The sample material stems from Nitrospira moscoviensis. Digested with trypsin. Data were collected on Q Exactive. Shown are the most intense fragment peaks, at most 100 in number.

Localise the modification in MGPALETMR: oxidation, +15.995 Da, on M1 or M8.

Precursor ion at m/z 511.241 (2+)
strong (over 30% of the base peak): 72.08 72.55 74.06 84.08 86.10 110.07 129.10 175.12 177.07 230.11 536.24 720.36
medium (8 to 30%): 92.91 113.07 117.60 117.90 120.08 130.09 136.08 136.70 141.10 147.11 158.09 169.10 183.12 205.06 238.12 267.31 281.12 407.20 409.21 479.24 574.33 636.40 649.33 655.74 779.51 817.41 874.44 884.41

Putting the modification on M1 matches y4 at 536.24, y5 at 649.33 and y6 at 720.36; putting it on M8 does not. Result: site M1, M(+15.99)GPALETMR.

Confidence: 0.99
Fragment matches: 175.12 is y1 | 407.20 is y3 | 536.24 is y4 | 649.33 is y5 | 720.36 is y6 | 817.41 is y7 | 409.21 is y7²⁺ | 874.44 is y8 | 205.06 is b2 | 158.09 is y1-NH3 | 238.12 is b3-CH4SO | 177.07 is a2 | 479.24 is prec-CH4SO²⁺ | 74.06 is Imm-T | 86.10 is Imm-L/I